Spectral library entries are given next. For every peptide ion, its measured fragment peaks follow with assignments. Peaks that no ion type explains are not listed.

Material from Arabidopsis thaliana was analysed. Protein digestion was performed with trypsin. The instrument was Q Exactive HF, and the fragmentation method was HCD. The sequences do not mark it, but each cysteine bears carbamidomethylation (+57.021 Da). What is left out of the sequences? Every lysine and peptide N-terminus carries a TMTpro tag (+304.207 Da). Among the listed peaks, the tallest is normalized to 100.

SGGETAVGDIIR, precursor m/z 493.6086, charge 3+
<peaks>
1. peak 573.334 100 y5
2. peak 175.119 68 y1
3. peak 635.330 65 b4
4. peak 672.402 57 y6
5. peak 102.055 54 Imm-E
6. peak 506.289 53 b3
7. peak 401.286 46 y3
8. peak 718.366 38 b5-18
9. peak 305.214 34 whole tag
10. peak 736.378 29 b5
11. peak 743.440 25 y7
12. peak 449.267 25 b2
13. peak 231.097 20 internal ET
14. peak 392.245 18 b1
15. peak 807.413 17 b6
16. peak 171.112 17 internal AV
17. peak 173.092 16 internal TA
18. peak 271.176 15 y2-17
19. peak 516.313 14 y4
20. peak 143.118 14 internal AV-28
21. peak 286.139 13 internal GDI
</peaks>
Match confidence: near certain